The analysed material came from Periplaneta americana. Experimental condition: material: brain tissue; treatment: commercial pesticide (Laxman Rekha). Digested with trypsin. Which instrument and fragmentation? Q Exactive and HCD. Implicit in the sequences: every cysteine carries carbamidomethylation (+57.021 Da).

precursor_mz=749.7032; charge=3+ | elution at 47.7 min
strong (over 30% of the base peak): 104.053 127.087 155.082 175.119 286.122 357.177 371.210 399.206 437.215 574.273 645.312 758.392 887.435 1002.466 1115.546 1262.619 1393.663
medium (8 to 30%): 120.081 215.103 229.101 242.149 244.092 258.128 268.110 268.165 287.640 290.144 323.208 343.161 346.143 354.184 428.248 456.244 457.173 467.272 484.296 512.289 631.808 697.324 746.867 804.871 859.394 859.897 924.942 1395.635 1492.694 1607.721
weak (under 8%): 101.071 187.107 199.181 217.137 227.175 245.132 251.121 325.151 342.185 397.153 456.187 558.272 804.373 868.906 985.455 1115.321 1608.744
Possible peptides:
* GPMLLQDVMFLDELAHFDR	0.99
Monoisotopic mass: 2246.0864 Da | Precursor error: +0.6 ppm | Bond coverage: 17 of 18 | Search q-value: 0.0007 | Species: Periplaneta americana | Observed mass: 2246.088 Da
Matched peaks:
imm. Q 101.071
imm. M 104.053
imm. F 120.081
a(2) 127.087
b(2) 155.082
y(1) 175.119
internal-DV-CO 187.107
internal-LL-CO 199.181
internal-DV 215.103
internal-ML-CO 217.137
internal-LL 227.175
internal-PM 229.101
internal-LQ 242.149
internal-QD 244.092
internal-ML 245.132
a(3) 258.128
b(3)-H2O 268.110
b(3) 286.122
y(4)^2+ 287.640
y(2) 290.144
internal-PML 342.185
internal-QDV 343.161
internal-DVM 346.143
internal-LQD 357.177
a(4) 371.210
b(4) 399.206
y(3) 437.215
internal-LQDV 456.244
a(5) 484.296
b(5) 512.289
y(9)^2+ 558.272
y(4) 574.273
y(10)^2+ 631.808
y(5) 645.312
y(11)^2+ 697.324
y(12)^2+ 746.867
y(6) 758.392
y(13)^2+ 804.373
y(13)^2+ isotope 804.871
y(14)-H2O^2+ 859.394
y(14)-NH3^2+ 859.897
y(7) 887.435
y(15)^2+ 924.942
y(8) 1002.466
y(9) 1115.546
y(10) 1262.619
y(11) 1393.663